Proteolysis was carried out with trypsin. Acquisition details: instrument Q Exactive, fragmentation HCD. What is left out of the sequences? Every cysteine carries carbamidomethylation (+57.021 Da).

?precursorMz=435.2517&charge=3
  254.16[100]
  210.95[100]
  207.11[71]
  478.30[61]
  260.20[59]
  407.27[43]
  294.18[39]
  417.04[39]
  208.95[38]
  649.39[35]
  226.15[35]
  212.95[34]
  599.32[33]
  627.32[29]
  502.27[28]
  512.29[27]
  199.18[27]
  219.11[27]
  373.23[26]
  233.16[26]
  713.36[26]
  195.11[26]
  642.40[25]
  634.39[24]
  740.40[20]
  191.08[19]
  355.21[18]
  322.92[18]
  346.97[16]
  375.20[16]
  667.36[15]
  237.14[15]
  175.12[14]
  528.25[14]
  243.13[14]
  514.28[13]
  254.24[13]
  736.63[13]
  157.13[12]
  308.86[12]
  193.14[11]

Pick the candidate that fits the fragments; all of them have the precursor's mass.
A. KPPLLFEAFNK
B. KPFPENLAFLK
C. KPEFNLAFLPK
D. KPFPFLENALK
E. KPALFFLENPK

Answer: B (KPFPENLAFLK). b and y ions with a match: 1 for A, 7 for B, 2 for C, 3 for D and 1 for E.

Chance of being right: 99%
Peaks accounted for: 260.20: y2, 407.27: y3, 478.30: y4, 226.15: b2, 373.23: b3, 599.32: b5, 713.36: b6, 355.21: b3-H2O